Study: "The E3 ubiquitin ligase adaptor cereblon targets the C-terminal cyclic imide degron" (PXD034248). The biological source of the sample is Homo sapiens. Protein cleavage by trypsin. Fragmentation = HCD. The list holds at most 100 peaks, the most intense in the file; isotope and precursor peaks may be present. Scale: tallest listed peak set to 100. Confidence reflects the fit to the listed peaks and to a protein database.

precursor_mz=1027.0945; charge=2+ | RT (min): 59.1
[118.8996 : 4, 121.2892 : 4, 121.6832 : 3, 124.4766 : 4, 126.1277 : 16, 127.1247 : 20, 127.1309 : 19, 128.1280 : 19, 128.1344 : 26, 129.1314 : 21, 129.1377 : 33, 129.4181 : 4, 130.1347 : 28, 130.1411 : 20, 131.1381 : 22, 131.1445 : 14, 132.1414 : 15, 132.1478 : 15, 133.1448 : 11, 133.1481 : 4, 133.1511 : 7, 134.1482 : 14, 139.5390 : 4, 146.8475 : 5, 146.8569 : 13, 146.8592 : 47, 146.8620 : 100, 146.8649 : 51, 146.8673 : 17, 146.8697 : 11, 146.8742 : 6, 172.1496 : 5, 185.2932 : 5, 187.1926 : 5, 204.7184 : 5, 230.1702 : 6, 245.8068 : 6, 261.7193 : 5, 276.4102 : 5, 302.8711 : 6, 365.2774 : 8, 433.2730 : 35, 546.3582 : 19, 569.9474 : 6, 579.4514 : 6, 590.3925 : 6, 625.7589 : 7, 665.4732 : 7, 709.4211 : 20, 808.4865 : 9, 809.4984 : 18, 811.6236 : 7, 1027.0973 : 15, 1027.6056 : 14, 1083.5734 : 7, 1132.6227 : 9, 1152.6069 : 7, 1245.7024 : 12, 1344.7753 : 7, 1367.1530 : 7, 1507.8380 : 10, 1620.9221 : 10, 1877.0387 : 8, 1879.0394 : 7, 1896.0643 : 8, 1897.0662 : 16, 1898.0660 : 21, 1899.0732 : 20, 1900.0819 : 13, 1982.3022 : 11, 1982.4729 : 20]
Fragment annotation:
809.4984 y4
1132.6227 y7
1245.7024 y8
1344.7753 y9
1507.8380 y10
1620.9221 y11
433.2730 b1
546.3582 b2
709.4211 b3
808.4865 b4
590.3925 y2-NH3
1027.0973 precursor++
126.1277 reporter
127.1247 reporter
127.1309 reporter
128.1280 reporter
128.1344 reporter
129.1314 reporter
129.1377 reporter
130.1347 reporter
130.1411 reporter
131.1381 reporter
131.1445 reporter
132.1414 reporter
132.1478 reporter
133.1448 reporter
133.1481 reporter
133.1511 reporter
134.1482 reporter
1027.6056 precursor++ iso1
Sequence: [+304.2071]-QLYVLGHEAMK[+304.2071]R, probability 0.99
Calculated monoisotopic mass: 2052.1799 Da
Explained intensity: 49%
Cleavages seen: 6 of 11
Protein: Ubiquitin-like modifier-activating enzyme 1 (UBA1, P22314)
Residues: 58-69
Species: Homo sapiens
Precursor neutral mass: 2052.174 Da
Residues whose order the peaks leave open: G6-E8, A9-R12